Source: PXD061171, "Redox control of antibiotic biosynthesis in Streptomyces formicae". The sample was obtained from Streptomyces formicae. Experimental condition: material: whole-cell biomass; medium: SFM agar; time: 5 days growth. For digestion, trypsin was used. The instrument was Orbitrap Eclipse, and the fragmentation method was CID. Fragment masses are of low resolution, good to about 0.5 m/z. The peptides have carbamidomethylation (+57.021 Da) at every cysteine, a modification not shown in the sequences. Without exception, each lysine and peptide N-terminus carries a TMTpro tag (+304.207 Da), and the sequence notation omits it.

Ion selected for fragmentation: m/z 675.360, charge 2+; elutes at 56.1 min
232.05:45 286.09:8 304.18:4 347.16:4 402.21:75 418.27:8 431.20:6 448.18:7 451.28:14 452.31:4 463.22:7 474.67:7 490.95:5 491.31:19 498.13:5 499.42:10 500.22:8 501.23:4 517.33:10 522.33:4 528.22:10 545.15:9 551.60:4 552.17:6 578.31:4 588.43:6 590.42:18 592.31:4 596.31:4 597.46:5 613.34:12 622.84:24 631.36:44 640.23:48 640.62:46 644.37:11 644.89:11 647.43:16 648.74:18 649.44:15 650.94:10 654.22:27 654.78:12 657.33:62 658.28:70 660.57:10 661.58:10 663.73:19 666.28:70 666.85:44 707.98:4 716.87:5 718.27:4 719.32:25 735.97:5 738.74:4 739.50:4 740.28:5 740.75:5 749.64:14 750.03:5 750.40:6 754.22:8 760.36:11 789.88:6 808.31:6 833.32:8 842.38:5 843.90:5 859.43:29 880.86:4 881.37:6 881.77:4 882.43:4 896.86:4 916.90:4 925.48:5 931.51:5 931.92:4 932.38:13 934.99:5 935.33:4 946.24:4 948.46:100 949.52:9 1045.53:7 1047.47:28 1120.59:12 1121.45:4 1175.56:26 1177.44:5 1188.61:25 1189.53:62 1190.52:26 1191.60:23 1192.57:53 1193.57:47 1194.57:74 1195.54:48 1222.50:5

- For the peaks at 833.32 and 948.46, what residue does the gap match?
  The difference is 115.14, which corresponds to aspartate (D), residue mass 115.03.

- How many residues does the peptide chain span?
  8 residues.

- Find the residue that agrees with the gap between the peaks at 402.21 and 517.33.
  They sit 115.12 apart, and that matches aspartate (D) (residue mass 115.03).

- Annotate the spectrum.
  286.09,y2-NH3
402.21,y3
463.22,a1
491.31,b1
517.33,y4
590.42,b2
631.36,y5
666.28,precursor-H2O^2+
719.32,b3
760.36,y6
833.32,b4
842.38,y7-NH3
859.43,y7
931.51,b5-NH3
948.46,b5
949.52,b5 isotope
1047.47,b6
1175.56,b7

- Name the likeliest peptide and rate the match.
  WVENDVQR (0.99)

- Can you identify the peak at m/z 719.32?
  The peak at m/z 719.32 is assigned to b3, which represents the first 3 residues (WVE), charge 1+.

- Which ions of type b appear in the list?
  b1, b2, b3, b4, b5, b6 and b7.

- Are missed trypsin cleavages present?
  No missed sites.